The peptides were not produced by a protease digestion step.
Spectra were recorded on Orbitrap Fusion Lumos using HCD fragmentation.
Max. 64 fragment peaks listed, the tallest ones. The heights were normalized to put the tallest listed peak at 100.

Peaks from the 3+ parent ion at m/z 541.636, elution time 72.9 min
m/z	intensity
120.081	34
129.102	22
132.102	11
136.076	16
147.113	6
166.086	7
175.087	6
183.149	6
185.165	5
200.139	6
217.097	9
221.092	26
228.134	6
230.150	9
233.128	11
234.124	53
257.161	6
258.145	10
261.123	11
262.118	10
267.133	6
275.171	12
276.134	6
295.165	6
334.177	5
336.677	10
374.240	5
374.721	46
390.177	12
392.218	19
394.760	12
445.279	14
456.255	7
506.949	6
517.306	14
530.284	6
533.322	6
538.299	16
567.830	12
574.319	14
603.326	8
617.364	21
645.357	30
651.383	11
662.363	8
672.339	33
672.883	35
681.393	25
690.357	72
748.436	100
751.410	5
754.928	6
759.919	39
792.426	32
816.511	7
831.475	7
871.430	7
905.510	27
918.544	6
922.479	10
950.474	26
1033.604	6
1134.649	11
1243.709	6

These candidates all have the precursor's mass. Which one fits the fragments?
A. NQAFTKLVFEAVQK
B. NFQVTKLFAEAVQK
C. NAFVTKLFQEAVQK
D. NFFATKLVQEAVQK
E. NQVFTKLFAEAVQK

B, namely NFQVTKLFAEAVQK. Looking at matched b and y ions, we get 7 for A, 18 for B, 6 for C, 8 for D and 14 for E.

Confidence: 99%
Annotation: 147.113 is y1 +K, 275.171 is y2 +Q, 374.240 is y3 +V, 445.279 is y4 +A, 574.319 is y5 +E, 645.357 is y6 +A, 792.426 is y7 +F, 905.510 is y8 +L, 1033.604 is y9 +K, 517.306 is y9^2, 1134.649 is y10 +T, 567.830 is y10^2, 617.364 is y11^2 +V, 681.393 is y12^2 +Q, 754.928 is y13^2 +F, 262.118 is b2 +NF, 390.177 is b3 +Q, 831.475 is b7, 129.102 is y1-H2O, 257.161 is y2-H2O, 258.145 is y2-NH3, 672.883 is y12-NH3^2, 234.124 is a2, 120.081 is F immonium